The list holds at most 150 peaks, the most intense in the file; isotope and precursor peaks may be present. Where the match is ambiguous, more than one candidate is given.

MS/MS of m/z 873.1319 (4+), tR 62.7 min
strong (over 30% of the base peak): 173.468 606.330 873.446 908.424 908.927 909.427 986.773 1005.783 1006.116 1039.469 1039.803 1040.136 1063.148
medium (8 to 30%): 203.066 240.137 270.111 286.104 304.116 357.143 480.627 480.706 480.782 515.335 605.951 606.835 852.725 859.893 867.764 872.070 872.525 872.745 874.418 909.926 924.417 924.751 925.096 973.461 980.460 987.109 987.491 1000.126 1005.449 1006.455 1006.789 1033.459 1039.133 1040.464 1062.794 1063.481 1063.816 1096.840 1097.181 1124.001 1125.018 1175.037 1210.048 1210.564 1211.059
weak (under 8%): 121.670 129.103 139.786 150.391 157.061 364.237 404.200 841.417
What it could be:
1) SDTATGGESAGHATSSQEPSGC(+58.01)SDQRPAEDLNIR 90%
PTMs: carboxymethylation on C22 | Molecular formula: C136H217N45O61S | Monoisotopic mass: 3488.4982 Da | Intensity explained: 48% | Bonds covered: 12 of 33 | Source protein: UBX domain-containing protein 4 (UBXN4, Q92575) | Organism: Homo sapiens | Observed mass: 3488.498 Da
Peak labels: y4 = 515.34; y10²⁺ = 606.33; y15²⁺ = 859.89; y16²⁺ = 908.42; y16³⁺ = 605.95; y20²⁺ = 1124.00; y22²⁺ = 1210.05; y23³⁺ = 852.73; y26³⁺ = 924.42; y29³⁺ = 1005.45; y30³⁺ = 1039.13; y31³⁺ = 1062.79; b2 = 203.07; b3 = 304.12; b3-H2O = 286.10; b4-H2O = 357.14; y10²⁺ isotope = 606.84; y16²⁺ isotope = 908.93; y16²⁺ 2nd isotope = 909.43; y16²⁺ 3rd isotope = 909.93; y26³⁺ isotope = 924.75; y30³⁺ isotope = 1039.47; y30³⁺ 2nd isotope = 1039.80; y30³⁺ 3rd isotope = 1040.14

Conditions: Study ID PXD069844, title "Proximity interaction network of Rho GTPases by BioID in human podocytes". Source organism: Homo sapiens. Proteins were proteolysed with trypsin. The peptides were measured on Orbitrap Fusion.